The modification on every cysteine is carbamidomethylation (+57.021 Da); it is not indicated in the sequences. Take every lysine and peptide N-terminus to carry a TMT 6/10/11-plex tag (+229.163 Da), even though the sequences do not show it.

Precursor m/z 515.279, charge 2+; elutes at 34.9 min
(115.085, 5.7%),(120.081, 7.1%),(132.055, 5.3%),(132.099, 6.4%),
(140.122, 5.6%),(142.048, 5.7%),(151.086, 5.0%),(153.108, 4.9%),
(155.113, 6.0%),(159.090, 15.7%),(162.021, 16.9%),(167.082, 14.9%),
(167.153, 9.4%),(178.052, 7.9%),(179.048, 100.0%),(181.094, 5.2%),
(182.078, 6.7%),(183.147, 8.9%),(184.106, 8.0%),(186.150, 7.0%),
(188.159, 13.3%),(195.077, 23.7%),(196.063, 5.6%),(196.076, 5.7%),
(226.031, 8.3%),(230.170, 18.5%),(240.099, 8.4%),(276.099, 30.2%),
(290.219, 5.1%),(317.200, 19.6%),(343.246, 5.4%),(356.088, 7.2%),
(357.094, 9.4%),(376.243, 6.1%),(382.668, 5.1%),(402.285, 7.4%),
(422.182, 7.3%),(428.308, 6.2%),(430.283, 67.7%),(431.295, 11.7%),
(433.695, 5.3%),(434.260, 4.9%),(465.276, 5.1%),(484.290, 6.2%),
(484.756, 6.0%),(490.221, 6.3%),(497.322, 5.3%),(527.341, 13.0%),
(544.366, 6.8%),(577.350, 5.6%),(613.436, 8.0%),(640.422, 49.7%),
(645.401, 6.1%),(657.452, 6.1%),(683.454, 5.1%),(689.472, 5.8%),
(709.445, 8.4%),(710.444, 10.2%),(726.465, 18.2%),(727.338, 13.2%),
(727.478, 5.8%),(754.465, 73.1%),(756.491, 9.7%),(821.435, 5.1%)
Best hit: SLPINPC
Estimated confidence: secure
Modifications: only the fixed ones; Chemical formula: C42[13C]4H77N10[15N]O13S; Specificity: one end was not made by the enzyme; Order not fixed by the main ion series: none
Fragment annotation:
  179.048 y1
  754.465 b5
  430.283 b2
  640.422 b4
  276.099 y2
  317.200 b1
  230.170 whole tag
  726.465 a5
  527.341 b3
  402.285 a2

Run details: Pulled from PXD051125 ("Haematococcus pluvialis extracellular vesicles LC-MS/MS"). EVs isolated from culture medium; proteins extracted with an exosome protein kit, reduced with DTT, alkylated with iodoacetamide, trypsin digested, C18 desalted, TMT labelled, HPLC fractionated, LC-MS/MS, MaxQuant. Experimental condition: organism: Haematococcus pluvialis; material: extracellular vesicles from culture medium; treatment: high light (350 µmol/m2/s) and sodium acetate (45 mM) stress; extract: exosome protein extraction kit, tryptic peptides; method: TMT labelling, HPLC fractionation, LC-MS/MS. The peptides result from digestion with trypsin.